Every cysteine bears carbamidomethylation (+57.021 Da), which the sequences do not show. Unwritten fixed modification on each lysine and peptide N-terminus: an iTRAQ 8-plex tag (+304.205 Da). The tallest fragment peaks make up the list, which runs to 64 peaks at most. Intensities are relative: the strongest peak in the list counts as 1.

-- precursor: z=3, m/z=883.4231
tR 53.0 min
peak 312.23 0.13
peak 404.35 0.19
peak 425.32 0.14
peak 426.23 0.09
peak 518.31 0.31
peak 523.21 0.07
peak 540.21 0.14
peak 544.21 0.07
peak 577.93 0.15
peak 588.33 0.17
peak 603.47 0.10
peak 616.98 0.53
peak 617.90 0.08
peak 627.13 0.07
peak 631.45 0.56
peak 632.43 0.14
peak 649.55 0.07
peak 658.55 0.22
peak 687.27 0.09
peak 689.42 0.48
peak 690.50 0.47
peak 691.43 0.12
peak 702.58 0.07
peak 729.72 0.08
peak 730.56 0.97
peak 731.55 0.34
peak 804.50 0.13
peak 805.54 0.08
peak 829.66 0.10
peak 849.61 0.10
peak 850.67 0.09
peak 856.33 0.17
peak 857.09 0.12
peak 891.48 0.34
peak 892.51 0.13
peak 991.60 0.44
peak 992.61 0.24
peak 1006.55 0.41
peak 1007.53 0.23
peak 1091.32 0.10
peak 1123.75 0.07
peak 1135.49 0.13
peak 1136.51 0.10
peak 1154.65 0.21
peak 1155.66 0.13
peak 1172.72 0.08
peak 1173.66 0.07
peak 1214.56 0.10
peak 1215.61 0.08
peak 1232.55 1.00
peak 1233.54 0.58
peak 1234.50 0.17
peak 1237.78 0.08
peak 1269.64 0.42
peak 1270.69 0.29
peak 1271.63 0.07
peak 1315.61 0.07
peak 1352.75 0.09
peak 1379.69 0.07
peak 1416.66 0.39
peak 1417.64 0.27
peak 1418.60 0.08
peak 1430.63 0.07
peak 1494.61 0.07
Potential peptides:
* VNIVFNYDM[+15.9949]PEDSDTYLHR, 0.99
Molecular formula: C110[13C]7H174N29[15N]O38S
Calculated mass: 2647.2531 Da
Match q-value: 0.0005
Observed mass: 2647.247 Da
Interpreted peaks: y2 = 312.23; b1 = 404.35; y3 = 425.32; b2 = 518.31; b7(2+) = 577.93; y4 = 588.33; a3 = 603.47; y10(2+) = 616.98; b3 = 631.45; b3 13C = 632.43; y5 = 689.42; a4 = 702.58; b4 = 730.56; b4 13C = 731.55; y6 = 804.50; y6 13C = 805.54; y13(2+) = 829.66; a5 = 849.61; y7 = 891.48; y7 13C = 892.51; b6 = 991.60; b6 13C = 992.61; y8 = 1006.55; y8 13C = 1007.53; y9 = 1135.49; y9 13C = 1136.51; b7 = 1154.65; b7 13C = 1155.66; y10-18 = 1214.56; y10-18 13C = 1215.61; y10 = 1232.55; y10 13C = 1233.54; b18(2+) = 1237.78; b8 = 1269.64; b8 13C = 1270.69; y11 = 1379.69; b9 = 1416.66; b9 13C = 1417.64; y12 = 1494.61

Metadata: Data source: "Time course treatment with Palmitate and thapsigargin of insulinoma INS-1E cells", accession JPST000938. Taxon: Rattus rattus. Experimental condition: material: INS-1E insulinoma cells; strain: INS-1E. For digestion, trypsin was used. Measured on LTQ Orbitrap Velos (CID). Low-resolution MS/MS; allow 0.5 m/z on fragment masses.